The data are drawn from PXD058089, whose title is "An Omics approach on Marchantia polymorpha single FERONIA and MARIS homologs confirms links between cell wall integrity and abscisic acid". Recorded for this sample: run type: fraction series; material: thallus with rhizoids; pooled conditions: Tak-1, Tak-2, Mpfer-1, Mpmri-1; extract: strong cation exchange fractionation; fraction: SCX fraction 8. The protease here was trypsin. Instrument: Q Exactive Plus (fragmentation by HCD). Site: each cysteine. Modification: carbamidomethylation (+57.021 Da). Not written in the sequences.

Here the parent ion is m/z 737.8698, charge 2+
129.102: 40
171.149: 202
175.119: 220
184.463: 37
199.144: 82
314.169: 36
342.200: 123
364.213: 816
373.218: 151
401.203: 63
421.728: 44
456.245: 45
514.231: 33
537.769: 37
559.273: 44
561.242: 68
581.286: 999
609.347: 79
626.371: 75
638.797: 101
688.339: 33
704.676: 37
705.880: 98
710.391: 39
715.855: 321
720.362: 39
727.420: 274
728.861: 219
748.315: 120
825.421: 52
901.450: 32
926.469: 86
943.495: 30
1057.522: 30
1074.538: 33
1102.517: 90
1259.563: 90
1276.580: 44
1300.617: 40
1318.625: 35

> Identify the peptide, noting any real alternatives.
VVDSMTDTPRPTR
Estimated confidence: confident, 99%
Could also be: none close

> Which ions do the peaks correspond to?
a2+ = 171.149; y1+ = 175.119; b2+ = 199.144; b3+ = 314.169; y6++ = 364.213; y3+ = 373.218; b4+ = 401.203; y7++ = 421.728; b5-H2O+ = 514.231; y9++ = 537.769; y10++ = 581.286; y5-NH3+ = 609.347; y5+ = 626.371; y11++ = 638.797; y12++ = 688.339; y6-NH3+ = 710.391; y6+ = 727.420; p-H2O++ = 728.861; b7+ = 748.315; y7-NH3+ = 825.421; y8-NH3+ = 926.469; y8+ = 943.495; y9+ = 1074.538; b10+ = 1102.517; y11-NH3+ = 1259.563; y11+ = 1276.580; b12+ = 1300.617